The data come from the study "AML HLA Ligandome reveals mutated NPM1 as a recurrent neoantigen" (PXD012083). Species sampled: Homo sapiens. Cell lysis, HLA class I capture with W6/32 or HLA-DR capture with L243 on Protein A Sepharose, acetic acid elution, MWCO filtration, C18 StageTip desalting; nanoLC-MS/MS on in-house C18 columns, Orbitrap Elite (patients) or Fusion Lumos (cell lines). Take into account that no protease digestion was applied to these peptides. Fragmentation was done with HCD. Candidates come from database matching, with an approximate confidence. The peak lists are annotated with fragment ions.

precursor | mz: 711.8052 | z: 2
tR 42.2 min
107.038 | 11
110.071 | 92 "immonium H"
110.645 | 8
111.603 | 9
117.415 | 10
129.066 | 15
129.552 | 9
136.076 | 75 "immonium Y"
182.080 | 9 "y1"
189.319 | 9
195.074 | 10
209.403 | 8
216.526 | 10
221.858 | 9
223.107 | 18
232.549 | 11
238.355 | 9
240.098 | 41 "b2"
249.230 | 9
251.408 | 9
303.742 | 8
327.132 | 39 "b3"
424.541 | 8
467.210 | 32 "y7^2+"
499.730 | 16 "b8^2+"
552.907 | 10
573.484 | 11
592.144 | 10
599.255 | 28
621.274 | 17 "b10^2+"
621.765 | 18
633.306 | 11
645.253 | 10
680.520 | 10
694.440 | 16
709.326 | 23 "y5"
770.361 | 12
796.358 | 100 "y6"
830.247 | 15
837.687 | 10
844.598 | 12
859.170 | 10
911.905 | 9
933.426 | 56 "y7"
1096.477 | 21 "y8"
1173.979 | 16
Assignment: [Gln->pyro-Glu]-QQSYHSQRENY
How sure: confident, 99%
Modified residues: cyclisation to pyroglutamate on the N-terminus; Chemical formula: C60H83N19O22; Calculated monoisotopic mass: 1421.5960 Da; Mass error: -0.1 ppm; Explained intensity: 57%; Bond coverage: 7 of 10; Precursor neutral mass: 1421.596 Da; Stretches of unproven order: Q1-Q2, Q7-R8, E9-N10